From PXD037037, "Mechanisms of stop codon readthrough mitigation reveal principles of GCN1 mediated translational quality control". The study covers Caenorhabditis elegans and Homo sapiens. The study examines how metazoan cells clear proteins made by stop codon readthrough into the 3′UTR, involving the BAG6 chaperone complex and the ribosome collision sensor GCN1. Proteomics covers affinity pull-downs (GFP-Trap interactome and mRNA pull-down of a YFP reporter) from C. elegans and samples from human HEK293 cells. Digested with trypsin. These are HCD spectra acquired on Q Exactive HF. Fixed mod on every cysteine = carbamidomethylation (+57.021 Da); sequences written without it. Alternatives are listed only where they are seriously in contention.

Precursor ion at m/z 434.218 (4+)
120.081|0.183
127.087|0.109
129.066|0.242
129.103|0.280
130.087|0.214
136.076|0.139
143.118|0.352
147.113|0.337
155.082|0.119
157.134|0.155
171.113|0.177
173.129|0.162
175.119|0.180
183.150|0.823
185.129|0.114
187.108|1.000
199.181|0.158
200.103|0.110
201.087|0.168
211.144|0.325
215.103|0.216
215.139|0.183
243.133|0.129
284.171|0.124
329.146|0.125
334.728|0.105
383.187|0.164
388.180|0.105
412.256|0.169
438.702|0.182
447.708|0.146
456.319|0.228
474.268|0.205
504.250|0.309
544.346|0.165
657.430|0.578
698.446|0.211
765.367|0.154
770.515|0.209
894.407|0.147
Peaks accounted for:
147.113,y1
284.171,y2
765.367,y6
383.187,y6²⁺
894.407,y7
447.708,y7²⁺
504.250,y8²⁺
215.103,b2
129.103,y1-H2O
130.087,y1-NH3
438.702,y7-H2O²⁺
187.108,a2
200.103,int AGA
329.146,int AGAE
Leading candidate: DVAGAEALLESHQEHK, probability 90%
PTMs: none | Elemental formula: C73H116N22O27 | Calculated mass: 1732.8380 Da | Intensity explained: 38% | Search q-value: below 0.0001 | Protein match: Spectrin alpha chain (spc-1, Q21408) | Protein positions: 409-424 | Measured neutral mass: 1732.843 Da | Stretches of unproven order: D1-V2, A3-L8, S11-E14